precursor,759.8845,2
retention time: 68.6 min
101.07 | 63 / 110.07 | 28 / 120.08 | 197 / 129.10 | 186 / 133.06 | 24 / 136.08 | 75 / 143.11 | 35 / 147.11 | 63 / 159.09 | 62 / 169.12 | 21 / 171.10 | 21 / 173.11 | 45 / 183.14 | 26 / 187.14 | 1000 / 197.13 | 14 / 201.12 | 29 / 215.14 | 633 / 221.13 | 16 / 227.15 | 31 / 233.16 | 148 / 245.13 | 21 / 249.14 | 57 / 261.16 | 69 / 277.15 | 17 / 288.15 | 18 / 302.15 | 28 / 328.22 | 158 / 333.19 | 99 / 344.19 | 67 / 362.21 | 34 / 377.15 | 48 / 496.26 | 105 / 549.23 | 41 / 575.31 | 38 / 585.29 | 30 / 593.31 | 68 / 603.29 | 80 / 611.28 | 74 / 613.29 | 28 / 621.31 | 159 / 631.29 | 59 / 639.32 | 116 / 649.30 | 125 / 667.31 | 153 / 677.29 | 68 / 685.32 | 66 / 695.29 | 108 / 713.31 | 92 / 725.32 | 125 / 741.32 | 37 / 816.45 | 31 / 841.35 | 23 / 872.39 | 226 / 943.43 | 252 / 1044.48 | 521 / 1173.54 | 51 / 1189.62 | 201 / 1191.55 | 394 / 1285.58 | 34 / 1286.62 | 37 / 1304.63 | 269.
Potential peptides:
1) TILFTAFNDYWK (0.99)
Modified residues: none | Calculated mass: 1517.7555 Da | Precursor error: -0.7 ppm | Intensity explained: 69% | Cleavages seen: 9 of 11 | Residues the ladder does not order: T1-I2, W11-K12
Fragment assignments: F immonium = 120.08, y1-H2O = 129.10, Y immonium = 136.08, W immonium = 159.09, a2 = 187.14, b2-H2O = 197.13, b2 = 215.14, int LF-CO = 233.16, int LF = 261.16, b3 = 328.22, y2 = 333.19, int LFT = 362.21, int FND = 377.15, y3 = 496.26, y4 = 611.28, y5 = 725.32, y6 = 872.39, y7 = 943.43, y8 = 1044.48, y9-H2O = 1173.54, y9 = 1191.55, y10-H2O = 1286.62, y10 = 1304.63

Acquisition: Digested with trypsin.